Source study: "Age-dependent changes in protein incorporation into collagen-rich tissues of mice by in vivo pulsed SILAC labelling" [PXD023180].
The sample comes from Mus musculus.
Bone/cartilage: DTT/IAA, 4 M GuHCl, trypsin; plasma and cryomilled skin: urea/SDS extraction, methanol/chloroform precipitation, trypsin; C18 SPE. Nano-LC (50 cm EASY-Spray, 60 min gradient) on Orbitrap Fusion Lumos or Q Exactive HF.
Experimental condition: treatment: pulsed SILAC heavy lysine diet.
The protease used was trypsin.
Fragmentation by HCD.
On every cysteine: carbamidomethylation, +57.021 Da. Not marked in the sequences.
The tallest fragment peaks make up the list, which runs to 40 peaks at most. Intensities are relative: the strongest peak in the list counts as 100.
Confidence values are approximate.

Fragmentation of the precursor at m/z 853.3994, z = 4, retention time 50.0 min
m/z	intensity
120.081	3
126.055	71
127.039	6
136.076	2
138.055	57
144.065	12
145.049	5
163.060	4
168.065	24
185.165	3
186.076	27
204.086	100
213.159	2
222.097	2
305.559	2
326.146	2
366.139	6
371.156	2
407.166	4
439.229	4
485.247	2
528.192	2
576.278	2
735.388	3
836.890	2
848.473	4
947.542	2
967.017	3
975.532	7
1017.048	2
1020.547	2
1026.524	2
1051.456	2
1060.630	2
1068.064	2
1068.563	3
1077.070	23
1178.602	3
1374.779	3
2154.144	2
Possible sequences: {"NSFN(HexNAc4Hex4)ISNLLVLHLSHNK": "90%"}
PTMs: an N-glycan of composition HexNAc4Hex4 on N4; Elemental formula: C143H232N30O65; Calculated monoisotopic mass: 3409.5771 Da; Mass error: -2.5 ppm; Matched intensity: 70%; Bond coverage: 6 of 16; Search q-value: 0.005; Taxon: Mus musculus; Residues whose order the peaks leave open: N1-I5, S6-L8, H12-L13, S14-K17
Ions assigned:
y4	485.247
y6 +HL	735.388
y7 +L	848.473
y8 +V	947.542
y9 +L	1060.630
y12 +SNL	1374.779
b5	576.278
HexNAc fragment oxonium	138.055
HexNAc fragment oxonium	144.065
HexNAc-2H2O oxonium	168.065
HexNAc-H2O oxonium	186.076
HexNAc oxonium	204.086
HexHexNAc oxonium	366.139
Hex2HexNAc oxonium	528.192
Y0++	975.532
Y1++	1077.070
Y2++	1178.602
int LV-CO	185.165
int LV	213.159
imm. F	120.081